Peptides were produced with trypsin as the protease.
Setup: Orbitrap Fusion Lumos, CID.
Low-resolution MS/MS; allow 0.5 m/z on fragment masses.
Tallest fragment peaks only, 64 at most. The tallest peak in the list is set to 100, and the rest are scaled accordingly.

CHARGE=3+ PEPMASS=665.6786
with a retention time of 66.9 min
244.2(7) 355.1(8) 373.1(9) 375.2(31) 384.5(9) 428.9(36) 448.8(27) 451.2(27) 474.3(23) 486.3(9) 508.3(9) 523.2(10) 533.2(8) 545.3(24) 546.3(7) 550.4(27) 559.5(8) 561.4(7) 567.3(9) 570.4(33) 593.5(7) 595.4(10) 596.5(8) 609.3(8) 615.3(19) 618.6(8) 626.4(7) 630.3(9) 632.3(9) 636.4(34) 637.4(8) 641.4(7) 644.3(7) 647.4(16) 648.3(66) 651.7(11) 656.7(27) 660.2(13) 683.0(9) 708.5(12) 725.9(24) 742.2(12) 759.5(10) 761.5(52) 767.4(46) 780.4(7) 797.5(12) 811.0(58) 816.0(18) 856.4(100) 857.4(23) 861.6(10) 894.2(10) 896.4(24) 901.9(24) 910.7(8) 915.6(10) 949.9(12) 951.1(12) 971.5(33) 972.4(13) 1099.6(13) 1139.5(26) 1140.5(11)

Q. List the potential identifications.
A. [TMTpro]-SMLMEQDPDVAVTVR - secure

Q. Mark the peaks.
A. 856.4 (y8), 811.0 (b12²⁺), 761.5 (b11²⁺), 767.4 (b4), 428.9 (y8²⁺), 636.4 (b3), 570.4 (b7²⁺), 971.5 (y9), 375.2 (y3), 550.4 (y10²⁺), 1139.5 (b7), 901.9 (b14-H2O²⁺), 725.9 (b10²⁺), 896.4 (b5), 545.3 (y5), 857.4 (y8 isotope), 474.3 (y4), 972.4 (y9 isotope), 1099.6 (y10), 1140.5 (b7 isotope), 861.6 (b13²⁺), 523.2 (b2), 759.5 (y7), 486.3 (y9²⁺), 637.4 (b3 isotope), 626.4 (y6-H2O), 561.4 (b7-H2O²⁺), 644.3 (y6), 546.3 (y5 isotope)

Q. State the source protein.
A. Nucleolar complex protein 3 homolog (NOC3L, Q8WTT2), residues 241 to 255.

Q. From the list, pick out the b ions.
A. b2, b3, b4, b5, b7, b10, b11, b12 and b13.

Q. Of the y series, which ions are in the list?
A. y3, y4, y5, y6, y7, y8, y9 and y10.

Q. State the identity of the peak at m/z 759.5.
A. The ion at m/z 759.5 is y7, corresponding to the last 7 residues (DVAVTVR), charge 1+.